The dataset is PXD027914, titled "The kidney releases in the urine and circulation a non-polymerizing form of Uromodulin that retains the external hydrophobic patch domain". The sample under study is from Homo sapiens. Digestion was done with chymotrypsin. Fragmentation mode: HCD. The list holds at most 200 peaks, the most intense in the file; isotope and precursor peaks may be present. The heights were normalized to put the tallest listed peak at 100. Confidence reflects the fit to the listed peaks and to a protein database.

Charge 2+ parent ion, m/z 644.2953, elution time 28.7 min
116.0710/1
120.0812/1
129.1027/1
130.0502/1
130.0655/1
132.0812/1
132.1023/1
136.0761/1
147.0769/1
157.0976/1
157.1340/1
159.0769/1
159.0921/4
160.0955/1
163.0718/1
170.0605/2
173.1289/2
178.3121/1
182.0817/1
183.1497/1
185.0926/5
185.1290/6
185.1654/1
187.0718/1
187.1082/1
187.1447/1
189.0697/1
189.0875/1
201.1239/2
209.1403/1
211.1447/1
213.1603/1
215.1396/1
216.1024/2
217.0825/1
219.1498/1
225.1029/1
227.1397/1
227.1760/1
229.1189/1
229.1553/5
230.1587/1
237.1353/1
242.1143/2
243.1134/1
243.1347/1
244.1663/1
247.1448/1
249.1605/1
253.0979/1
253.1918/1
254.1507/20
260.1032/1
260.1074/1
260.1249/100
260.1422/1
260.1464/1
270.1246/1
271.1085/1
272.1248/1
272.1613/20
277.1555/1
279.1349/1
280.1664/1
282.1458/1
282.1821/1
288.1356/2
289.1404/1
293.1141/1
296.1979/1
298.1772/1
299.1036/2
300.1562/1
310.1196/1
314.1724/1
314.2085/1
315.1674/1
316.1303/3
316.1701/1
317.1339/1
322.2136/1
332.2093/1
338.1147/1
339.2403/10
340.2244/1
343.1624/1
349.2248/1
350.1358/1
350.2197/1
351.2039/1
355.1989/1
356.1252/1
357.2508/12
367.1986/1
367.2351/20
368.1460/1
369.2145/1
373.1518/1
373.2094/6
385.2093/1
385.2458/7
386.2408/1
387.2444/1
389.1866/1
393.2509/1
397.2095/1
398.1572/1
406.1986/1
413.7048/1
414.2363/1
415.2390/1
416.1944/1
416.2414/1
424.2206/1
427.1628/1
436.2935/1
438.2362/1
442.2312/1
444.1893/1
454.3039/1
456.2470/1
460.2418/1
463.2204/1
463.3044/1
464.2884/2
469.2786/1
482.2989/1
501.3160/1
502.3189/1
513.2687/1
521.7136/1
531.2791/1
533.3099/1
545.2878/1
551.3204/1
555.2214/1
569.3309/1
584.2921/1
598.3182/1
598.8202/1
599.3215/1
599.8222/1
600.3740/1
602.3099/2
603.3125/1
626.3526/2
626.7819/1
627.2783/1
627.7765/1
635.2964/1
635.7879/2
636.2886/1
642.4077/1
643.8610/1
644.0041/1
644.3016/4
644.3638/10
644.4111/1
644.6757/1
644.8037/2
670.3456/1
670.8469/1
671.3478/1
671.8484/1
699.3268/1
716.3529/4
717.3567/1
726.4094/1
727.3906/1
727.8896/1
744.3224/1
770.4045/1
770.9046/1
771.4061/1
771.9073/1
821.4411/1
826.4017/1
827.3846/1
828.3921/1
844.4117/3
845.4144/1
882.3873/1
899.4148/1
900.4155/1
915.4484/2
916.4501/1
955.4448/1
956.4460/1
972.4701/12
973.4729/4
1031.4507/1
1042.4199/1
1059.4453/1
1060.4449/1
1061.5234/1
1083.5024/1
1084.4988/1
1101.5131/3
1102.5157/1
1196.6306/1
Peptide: WEGAQNGRC[+57.0215]PL
Confidence: 90%
Mods: carbamidomethylation on C9; Monoisotopic mass: 1286.5826 Da; Explained intensity: 18%; Backbone bonds with an ion: 10 of 10; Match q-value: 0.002; Source protein: Polymeric immunoglobulin receptor (PIGR, P01833); Residues: 387-397; Measured neutral mass: 1286.576 Da
Peak annotations:
972.4701 → y(9)
229.1553 → y(2)
973.4729 → y(9) M+1
716.3529 → y(6)
159.0921 → immonium W
644.3016 → precursor(2+)
1101.5131 → y(10)
844.4117 → y(7)
316.1303 → b(2)
602.3099 → y(5)
288.1356 → a(2)
635.7879 → precursor-NH3(2+)
915.4484 → y(8)
230.1587 → y(2) M+1
1102.5157 → y(10) M+1
373.1518 → b(3)
827.3846 → y(7)-NH3
1083.5024 → y(10)-H2O
845.4144 → y(7) M+1
389.1866 → y(3)
717.3567 → y(6) M+1
1059.4453 → b(9)
636.2886 → precursor-NH3(2+) M+1
211.1447 → y(2)-H2O
955.4448 → y(9)-NH3
899.4148 → b(8)
916.4501 → y(8) M+1
1031.4507 → a(9)
1042.4199 → b(9)-NH3
1084.4988 → y(10)-H2O M+1
444.1893 → b(4)
882.3873 → b(8)-NH3
603.3125 → y(5) M+1
545.2878 → y(4)
416.1944 → a(4)
521.7136 → b(9)-NH3(2+)
828.3921 → y(7)-NH3 M+1
699.3268 → y(6)-NH3
317.1339 → b(2) M+1
555.2214 → b(5)-NH3
1060.4449 → b(9) M+1
132.1023 → y(1)
900.4155 → b(8) M+1
956.4460 → y(9)-NH3 M+1
635.2964 → precursor-H2O(2+)
160.0955 → immonium W M+1
289.1404 → a(2) M+1